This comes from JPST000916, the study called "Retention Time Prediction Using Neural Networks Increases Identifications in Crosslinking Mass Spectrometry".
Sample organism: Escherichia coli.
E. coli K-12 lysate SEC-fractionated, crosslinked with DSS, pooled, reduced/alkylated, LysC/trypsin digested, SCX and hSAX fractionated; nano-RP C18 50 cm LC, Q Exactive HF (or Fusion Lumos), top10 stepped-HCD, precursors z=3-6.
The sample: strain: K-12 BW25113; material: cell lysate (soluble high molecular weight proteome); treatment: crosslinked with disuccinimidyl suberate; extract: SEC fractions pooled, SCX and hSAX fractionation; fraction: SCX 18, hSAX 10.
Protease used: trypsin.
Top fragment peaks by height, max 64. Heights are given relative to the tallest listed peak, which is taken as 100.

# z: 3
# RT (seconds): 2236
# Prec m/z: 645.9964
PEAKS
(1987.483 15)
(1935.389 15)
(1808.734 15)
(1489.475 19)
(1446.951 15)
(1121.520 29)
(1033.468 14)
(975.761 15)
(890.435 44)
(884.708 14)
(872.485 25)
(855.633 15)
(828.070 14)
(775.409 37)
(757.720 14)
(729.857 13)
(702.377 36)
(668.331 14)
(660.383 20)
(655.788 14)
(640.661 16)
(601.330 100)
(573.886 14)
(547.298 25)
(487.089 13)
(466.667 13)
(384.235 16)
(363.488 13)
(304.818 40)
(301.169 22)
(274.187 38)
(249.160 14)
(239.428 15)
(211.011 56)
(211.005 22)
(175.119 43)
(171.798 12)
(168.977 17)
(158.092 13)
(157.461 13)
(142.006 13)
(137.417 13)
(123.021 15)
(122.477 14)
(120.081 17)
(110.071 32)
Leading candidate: RNIYIDDSSGLTPTEVR - 99%
Modifications: none; Chemical formula: C82H134N24O30; Monoisotopic mass: 1934.9698 Da; Intensity explained: 46%; Bonds covered: 11 of 16; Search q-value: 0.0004; From protein: Replicative DNA helicase DnaB (dnaB, Q8X5V3); Location: 308-324; Species: Escherichia coli; Observed mass: 1934.967 Da; Residues the ladder does not order: R1-I3, P13-E15
Fragment ions: 158.092 [y(1)-NH3], 175.119 [y(1)], 274.187 [y(2)], 301.169 [y(5)++], 384.235 [b(3)], 547.298 [b(4)], 601.330 [y(5)], 660.383 [b(5)], 668.331 [b(12)++], 702.377 [y(6)], 775.409 [b(6)], 872.485 [y(8)], 890.435 [b(7)], 1121.520 [b(10)]